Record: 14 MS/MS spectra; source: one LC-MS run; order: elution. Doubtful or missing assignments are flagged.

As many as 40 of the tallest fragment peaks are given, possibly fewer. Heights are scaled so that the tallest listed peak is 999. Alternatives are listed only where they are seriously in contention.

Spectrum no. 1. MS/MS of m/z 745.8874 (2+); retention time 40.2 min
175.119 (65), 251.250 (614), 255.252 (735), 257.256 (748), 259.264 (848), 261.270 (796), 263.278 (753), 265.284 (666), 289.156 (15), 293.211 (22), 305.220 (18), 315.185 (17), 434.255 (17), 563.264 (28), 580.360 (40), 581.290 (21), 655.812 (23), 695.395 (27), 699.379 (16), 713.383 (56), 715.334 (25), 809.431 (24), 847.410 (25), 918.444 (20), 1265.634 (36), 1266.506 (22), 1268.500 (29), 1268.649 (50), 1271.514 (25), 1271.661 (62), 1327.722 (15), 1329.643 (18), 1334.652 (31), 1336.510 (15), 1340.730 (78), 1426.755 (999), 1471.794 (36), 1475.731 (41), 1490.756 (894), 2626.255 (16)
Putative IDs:
1. (tmtpro)-EM(ox)TNDEK(tmtpro)	very likely, 90%
Ions assigned: 434.255 = b1 | 580.360 = y2 | 581.290 = b2 | 809.431 = y4 | 847.410 = b5-CH4SO | 1490.756 = precursor

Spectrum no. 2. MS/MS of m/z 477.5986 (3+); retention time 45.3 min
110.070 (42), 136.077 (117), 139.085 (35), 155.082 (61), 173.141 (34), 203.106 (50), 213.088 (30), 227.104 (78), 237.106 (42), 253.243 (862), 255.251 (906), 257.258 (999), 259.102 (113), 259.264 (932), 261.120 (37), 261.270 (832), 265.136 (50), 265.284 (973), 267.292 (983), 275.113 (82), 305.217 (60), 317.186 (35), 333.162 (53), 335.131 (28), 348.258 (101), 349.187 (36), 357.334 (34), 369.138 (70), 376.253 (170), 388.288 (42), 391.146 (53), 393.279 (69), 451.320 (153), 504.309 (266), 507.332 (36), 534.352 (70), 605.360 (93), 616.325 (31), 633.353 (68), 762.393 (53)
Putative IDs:
1. (tmtpro)-AQEEAM(ox)K(tmtpro)	very likely, 90%
Ions assigned: 305.217 = intact tag | 348.258 = a1 | 376.253 = b1 | 451.320 = y1 | 504.309 = b2 | 605.360 = a3 | 616.325 = b3-NH3 | 633.353 = b3 | 762.393 = b4

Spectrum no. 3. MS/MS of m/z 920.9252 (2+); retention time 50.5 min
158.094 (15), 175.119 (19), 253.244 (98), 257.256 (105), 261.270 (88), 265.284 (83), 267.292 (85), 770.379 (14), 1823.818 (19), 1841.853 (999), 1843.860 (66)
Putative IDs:
1. (tmtpro)-GQEC(cam)EYPPTQDGR	toss-up, 60%
Ions assigned: 158.094 = y1-NH3 | 175.119 = y1 | 770.379 = y7

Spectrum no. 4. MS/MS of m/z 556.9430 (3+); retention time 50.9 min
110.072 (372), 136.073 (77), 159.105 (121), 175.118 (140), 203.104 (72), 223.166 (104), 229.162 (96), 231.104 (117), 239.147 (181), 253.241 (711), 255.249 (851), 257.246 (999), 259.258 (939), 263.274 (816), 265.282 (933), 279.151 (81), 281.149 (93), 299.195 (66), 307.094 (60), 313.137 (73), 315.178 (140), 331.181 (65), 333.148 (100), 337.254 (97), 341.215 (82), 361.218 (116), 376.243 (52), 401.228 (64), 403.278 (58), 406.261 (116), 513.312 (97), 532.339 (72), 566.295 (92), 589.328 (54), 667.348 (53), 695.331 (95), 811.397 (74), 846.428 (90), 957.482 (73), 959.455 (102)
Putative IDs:
1. (tmtpro)-TC(cam)EQEQEVVSR	very likely, 90%
Ions assigned: 175.118 = y1 | 361.218 = y3 | 406.261 = b1 | 566.295 = b2 | 589.328 = y5 | 695.331 = b3 | 846.428 = y7

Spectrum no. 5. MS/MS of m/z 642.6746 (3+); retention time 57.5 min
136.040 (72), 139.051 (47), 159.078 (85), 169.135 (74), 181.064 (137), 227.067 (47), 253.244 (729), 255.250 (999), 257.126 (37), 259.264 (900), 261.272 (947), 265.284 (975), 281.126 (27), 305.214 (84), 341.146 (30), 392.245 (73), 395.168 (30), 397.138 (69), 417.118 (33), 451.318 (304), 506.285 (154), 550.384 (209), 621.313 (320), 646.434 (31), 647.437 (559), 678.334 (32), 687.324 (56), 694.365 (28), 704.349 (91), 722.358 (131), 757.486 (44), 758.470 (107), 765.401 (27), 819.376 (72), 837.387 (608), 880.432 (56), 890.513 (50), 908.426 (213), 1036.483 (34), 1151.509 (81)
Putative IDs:
1. (tmtpro)-SNDTDAQDQPVK(tmtpro)	near certain, 99%
Ions assigned: 305.214 = intact tag | 341.146 = DQP internal | 392.245 = b1 | 451.318 = y1 | 506.285 = b2 | 550.384 = y2 | 621.313 = b3 | 647.437 = y3 | 694.365 = a4 | 704.349 = b4-H2O | 722.358 = b4 | 757.486 = y4-H2O | 758.470 = y4-NH3 | 819.376 = b5-H2O | 837.387 = b5 | 880.432 = a6 | 890.513 = y5 | 908.426 = b6 | 1036.483 = b7 | 1151.509 = b8

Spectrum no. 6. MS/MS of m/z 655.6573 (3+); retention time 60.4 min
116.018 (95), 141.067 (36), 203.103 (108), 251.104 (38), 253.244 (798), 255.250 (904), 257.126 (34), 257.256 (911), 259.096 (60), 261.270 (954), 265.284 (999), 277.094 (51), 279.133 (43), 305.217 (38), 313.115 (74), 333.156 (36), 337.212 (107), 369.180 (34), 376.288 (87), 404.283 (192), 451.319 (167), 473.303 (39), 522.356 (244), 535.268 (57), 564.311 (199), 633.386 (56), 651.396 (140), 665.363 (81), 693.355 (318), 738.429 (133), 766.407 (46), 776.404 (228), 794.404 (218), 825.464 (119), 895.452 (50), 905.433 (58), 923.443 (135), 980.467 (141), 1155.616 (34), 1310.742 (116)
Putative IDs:
1. (tmtpro)-VC(cam)ETEGC(cam)SSEAK(tmtpro)	near certain, 99%
Ions assigned: 376.288 = a1 | 404.283 = b1 | 451.319 = y1 | 522.356 = y2 | 564.311 = b2 | 633.386 = y3-H2O | 651.396 = y3 | 665.363 = a3 | 693.355 = b3 | 738.429 = y4 | 766.407 = a4 | 794.404 = b4 | 825.464 = y5 | 895.452 = a5 | 905.433 = b5-H2O | 923.443 = b5 | 980.467 = b6

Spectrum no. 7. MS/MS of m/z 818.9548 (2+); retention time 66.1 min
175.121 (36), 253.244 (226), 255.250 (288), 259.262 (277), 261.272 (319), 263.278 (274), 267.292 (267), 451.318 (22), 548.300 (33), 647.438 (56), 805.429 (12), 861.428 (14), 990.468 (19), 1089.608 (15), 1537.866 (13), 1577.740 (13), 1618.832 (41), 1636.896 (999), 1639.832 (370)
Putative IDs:
1. (tmtpro)-DGAPSEEPVK(tmtpro)	very likely, 90%
Ions assigned: 451.318 = y1 | 548.300 = b3 | 647.438 = y3 | 861.428 = b6 | 990.468 = b7 | 1089.608 = y7 | 1636.896 = precursor

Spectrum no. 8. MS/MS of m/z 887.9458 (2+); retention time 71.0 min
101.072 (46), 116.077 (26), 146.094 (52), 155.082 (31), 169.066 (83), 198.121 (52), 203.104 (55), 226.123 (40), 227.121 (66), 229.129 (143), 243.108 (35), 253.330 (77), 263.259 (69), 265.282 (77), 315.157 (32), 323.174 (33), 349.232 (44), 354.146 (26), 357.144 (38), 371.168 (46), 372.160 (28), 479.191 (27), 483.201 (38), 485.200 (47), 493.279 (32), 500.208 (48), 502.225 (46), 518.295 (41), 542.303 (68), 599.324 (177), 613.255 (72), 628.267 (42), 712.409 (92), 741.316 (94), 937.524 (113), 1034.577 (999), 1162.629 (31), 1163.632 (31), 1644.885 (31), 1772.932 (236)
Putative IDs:
1. (ac)-AEGGQQQPPQLGPGAAAR	very likely, 90%
Ions assigned: 101.072 = immonium Q | 155.082 = GP internal | 229.129 = y2-NH3 | 243.108 = GGQ internal | 323.174 = QPP internal | 357.144 = b4 | 371.168 = GGQQ internal | 485.200 = b5 | 493.279 = PPQLG internal | 542.303 = y6 | 599.324 = y7 | 613.255 = b6 | 712.409 = y8 | 741.316 = b7 | 937.524 = y10 | 1034.577 = y11 | 1162.629 = y12 | 1163.632 = y12 M+1

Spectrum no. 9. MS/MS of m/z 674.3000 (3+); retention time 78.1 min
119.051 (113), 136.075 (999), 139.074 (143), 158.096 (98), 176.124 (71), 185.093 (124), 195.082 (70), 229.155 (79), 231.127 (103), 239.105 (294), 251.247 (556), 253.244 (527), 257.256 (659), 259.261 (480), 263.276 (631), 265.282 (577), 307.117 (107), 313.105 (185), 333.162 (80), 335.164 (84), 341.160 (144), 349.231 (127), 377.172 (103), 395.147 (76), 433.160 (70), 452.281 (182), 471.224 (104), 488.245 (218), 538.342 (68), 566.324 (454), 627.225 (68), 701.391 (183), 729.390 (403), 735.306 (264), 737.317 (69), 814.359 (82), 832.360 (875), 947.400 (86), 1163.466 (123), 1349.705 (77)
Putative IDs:
1. (tmtpro)-FNYESEDPSC(cam)PSER	near certain, 99%
Ions assigned: 136.075 = immonium Y | 185.093 = PS internal | 452.281 = b1 | 471.224 = y4-NH3 | 488.245 = y4 | 566.324 = b2 | 701.391 = a3 | 729.390 = b3 | 735.306 = y6 | 832.360 = y7 | 1163.466 = y10

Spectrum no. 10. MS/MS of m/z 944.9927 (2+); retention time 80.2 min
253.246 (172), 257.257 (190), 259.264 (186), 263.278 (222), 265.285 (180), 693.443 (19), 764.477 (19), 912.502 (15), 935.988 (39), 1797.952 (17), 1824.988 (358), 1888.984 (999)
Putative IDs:
1. (tmtpro)-SDM(ox)EVQDAELK(tmtpro)	toss-up, 60%
Ions assigned: 693.443 = y3 | 764.477 = y4 | 935.988 = precursor-H2O^2+ | 1888.984 = precursor

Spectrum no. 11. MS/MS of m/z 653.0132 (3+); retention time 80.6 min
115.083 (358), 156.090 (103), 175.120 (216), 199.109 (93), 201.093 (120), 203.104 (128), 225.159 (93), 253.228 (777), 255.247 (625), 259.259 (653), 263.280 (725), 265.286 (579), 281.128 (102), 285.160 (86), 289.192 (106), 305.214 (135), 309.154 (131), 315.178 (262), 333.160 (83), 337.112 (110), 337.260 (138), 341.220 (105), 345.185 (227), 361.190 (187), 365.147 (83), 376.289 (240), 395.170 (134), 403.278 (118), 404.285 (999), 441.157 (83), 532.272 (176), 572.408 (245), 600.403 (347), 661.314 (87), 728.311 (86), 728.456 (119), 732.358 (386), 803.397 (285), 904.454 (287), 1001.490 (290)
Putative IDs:
1. (tmtpro)-VPVQGGGGPTAAEEEVR	near certain, 99%
Ions assigned: 175.120 = y1 | 305.214 = intact tag | 376.289 = a1 | 404.285 = b1 | 532.272 = y4 | 572.408 = a3 | 600.403 = b3 | 661.314 = y5 | 728.456 = b4 | 732.358 = y6 | 803.397 = y7 | 904.454 = y8 | 1001.490 = y9

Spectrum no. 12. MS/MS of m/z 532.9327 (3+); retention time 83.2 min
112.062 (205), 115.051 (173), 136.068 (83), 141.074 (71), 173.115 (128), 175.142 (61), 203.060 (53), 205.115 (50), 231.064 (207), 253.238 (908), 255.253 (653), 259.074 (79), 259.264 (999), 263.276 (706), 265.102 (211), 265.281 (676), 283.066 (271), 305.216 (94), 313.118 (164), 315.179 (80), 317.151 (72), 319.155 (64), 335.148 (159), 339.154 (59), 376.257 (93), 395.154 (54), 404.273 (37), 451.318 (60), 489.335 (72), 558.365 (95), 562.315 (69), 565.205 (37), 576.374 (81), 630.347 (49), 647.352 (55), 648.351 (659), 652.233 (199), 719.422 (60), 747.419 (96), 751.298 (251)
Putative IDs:
1. (tmtpro)-VEDVVVSDDC(cam)R	near certain, 99%
Ions assigned: 305.216 = intact tag | 317.151 = y8^3+ | 335.148 = y2 | 565.205 = y4 | 648.351 = b3 | 652.233 = y5 | 719.422 = a4 | 747.419 = b4 | 751.298 = y6

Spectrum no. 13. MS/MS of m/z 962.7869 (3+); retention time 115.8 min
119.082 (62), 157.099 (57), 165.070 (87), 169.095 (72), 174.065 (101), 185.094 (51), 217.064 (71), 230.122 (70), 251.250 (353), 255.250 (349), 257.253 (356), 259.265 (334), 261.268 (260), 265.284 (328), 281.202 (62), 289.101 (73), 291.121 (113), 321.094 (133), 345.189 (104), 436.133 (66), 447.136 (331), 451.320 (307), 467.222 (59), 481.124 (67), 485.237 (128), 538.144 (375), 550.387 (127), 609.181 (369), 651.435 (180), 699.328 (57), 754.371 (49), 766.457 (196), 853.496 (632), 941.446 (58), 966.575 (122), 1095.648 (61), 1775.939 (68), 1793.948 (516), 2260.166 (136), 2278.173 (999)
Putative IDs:
1. (ac)-M(ox)MC(cam)GAPSATQPATAETQEISDTVK(tmtpro)	toss-up, 50%
2. (ac)-MM(ox)C(cam)GAPSATQPATAETQEISDTVK(tmtpro)	toss-up, 40%
Localization is not certain.
Ions assigned for the leading candidate: 169.095 = AP internal | 321.094 = b2 | 451.320 = y1 | 481.124 = b3 | 485.237 = PSATQ internal | 538.144 = b4 | 550.387 = y2 | 609.181 = b5 | 651.435 = y3 | 766.457 = y4 | 853.496 = y5 | 966.575 = y6 | 1775.939 = y14-H2O | 1793.948 = y14 | 2260.166 = y19-H2O | 2278.173 = y19

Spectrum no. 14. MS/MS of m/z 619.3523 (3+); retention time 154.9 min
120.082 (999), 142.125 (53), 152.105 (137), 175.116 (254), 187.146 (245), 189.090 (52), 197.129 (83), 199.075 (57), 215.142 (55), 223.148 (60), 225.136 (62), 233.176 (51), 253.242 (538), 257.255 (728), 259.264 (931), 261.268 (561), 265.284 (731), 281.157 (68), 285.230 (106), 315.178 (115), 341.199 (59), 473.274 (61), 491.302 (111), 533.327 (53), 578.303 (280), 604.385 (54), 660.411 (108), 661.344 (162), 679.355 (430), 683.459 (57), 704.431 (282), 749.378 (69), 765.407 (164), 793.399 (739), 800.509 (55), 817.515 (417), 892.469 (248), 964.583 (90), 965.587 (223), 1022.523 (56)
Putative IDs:
1. (tmtpro)-GTDTNVFITILTTR	near certain, 99%
Ions assigned: 120.082 = immonium F | 175.116 = y1 | 473.274 = y4-NH3 | 578.303 = b3 | 661.344 = b4-H2O | 679.355 = b4 | 704.431 = y6 | 765.407 = a5 | 793.399 = b5 | 817.515 = y7 | 892.469 = b6 | 964.583 = y8 | 1022.523 = b7-NH3

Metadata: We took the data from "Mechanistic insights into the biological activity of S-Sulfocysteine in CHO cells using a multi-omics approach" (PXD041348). The origin of the sample is Cricetulus griseus. Experimental condition: run type: fraction series; strain: CHO-K1 GS; material: cells; extract: tryptic peptides, high pH reversed-phase fraction; fraction: fraction 1. Digested with trypsin. Instrument for these spectra: timsTOF Pro.